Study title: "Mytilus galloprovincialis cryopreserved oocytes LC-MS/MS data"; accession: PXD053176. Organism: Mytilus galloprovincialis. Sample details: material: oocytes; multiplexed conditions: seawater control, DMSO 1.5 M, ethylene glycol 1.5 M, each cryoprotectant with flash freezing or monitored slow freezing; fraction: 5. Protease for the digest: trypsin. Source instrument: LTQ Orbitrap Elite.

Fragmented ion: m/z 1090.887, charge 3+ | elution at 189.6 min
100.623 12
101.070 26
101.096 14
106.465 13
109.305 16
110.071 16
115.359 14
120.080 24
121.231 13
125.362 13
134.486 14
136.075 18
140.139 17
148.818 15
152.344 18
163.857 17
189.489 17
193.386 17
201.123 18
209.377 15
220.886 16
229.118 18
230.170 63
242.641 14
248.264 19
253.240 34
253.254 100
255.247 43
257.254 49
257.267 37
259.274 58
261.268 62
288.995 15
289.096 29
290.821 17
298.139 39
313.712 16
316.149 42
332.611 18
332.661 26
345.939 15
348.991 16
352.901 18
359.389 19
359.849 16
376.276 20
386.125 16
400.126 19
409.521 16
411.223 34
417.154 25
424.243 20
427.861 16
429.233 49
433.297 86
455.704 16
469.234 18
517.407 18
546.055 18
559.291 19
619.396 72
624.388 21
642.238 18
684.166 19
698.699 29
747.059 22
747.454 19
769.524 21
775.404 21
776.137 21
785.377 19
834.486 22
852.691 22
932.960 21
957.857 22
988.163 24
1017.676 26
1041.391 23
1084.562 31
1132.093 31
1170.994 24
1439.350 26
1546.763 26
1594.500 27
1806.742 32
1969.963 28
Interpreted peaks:
376.276	y1
433.297	y2
619.396	y4
747.454	y5
834.486	y6
229.118	b2
316.149	b3
429.233	b4
298.139	b3-H2O
411.223	b4-H2O
201.123	a2
417.154	int(C[Carbamidomethyl]QQ)
101.070	imm. Q
120.080	imm. F
136.075	imm. Y
230.170	tag ion
Top candidate: LDSLLLAEQINNYC[Carbamidomethyl]QQIGEFSSQSVGK[TMT6plex], 90%
Mods: carbamidomethylation on C14 and a TMT 6/10/11-plex tag on K27
Molecular formula: C139[13C]4H229N36[15N]O48S
Calculated monoisotopic mass: 3269.6441 Da
Bonds covered: 8 of 26
Protein match: Eukaryotic translation initiation factor 3 subunit H (MGAL_10B032148, A0A8B6CXE3)
Protein's organism: Mytilus galloprovincialis
Measured neutral mass: 3269.639 Da
Order taken from the database: L1-D2, L5-S21, S24-V25